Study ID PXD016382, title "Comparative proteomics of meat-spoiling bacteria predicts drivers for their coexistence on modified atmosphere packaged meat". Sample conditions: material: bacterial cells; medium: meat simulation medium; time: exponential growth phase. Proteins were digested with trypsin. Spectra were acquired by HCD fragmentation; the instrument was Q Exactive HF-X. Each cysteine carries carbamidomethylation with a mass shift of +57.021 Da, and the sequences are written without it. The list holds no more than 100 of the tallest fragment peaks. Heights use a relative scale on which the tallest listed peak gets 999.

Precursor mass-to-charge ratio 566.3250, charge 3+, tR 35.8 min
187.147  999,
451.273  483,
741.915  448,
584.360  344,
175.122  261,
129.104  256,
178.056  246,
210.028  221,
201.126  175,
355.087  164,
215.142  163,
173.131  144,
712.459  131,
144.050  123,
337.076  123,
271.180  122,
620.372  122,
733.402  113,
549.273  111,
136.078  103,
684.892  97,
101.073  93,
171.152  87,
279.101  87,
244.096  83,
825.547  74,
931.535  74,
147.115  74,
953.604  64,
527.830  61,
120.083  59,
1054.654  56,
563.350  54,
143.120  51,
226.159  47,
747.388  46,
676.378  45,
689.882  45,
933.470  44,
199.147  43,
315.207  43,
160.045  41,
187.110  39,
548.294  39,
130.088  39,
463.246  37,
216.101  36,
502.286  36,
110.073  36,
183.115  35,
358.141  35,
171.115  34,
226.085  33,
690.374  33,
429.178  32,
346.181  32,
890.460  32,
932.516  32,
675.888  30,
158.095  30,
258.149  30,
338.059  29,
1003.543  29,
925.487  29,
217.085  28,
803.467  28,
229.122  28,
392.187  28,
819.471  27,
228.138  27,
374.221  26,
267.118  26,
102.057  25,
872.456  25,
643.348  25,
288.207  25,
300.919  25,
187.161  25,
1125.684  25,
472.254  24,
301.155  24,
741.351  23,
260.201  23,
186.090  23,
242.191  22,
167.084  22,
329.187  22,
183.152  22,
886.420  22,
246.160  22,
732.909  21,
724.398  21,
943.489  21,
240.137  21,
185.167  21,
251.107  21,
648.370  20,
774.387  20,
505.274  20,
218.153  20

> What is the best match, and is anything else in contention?
TLNENATQIKPIQAR - 0.99

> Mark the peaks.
[(175.122, "y1"), (246.160, "y2"), (374.221, "y3"), (584.360, "y5"), (712.459, "y6"), (825.547, "y7"), (953.604, "y8"), (1054.654, "y9"), (527.830, "y9++"), (1125.684, "y10"), (563.350, "y10++"), (620.372, "y11++"), (684.892, "y12++"), (741.915, "y13++"), (215.142, "b2"), (329.187, "b3"), (158.095, "y1-NH3"), (675.888, "y12-H2O++"), (676.378, "y12-NH3++"), (732.909, "y13-H2O++"), (733.402, "y13-NH3++"), (187.147, "a2"), (186.090, "int(NA)"), (216.101, "int(NE-CO)"), (226.085, "int(NE-H2O)"), (226.159, "int(KP)"), (228.138, "int(LN)"), (242.191, "int(IK)"), (244.096, "int(NE)"), (301.155, "int(ATQ)"), (358.141, "int(NEN)"), (429.178, "int(NENA)"), (101.073, "immonium Q"), (102.057, "immonium E")]

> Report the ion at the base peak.
m/z 187.147 is assigned as a2, that is, the first 2 residues (TL), charge 1+, minus CO.

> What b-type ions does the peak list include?
b2 and b3.

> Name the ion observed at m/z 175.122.
m/z 175.122: y1, the last residue (R), charge 1+.

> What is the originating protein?
Chitinase (CNY62_04650, A0A1D2LA21, Brochothrix thermosphacta), residues 100 to 114 (shared; other genes: 1).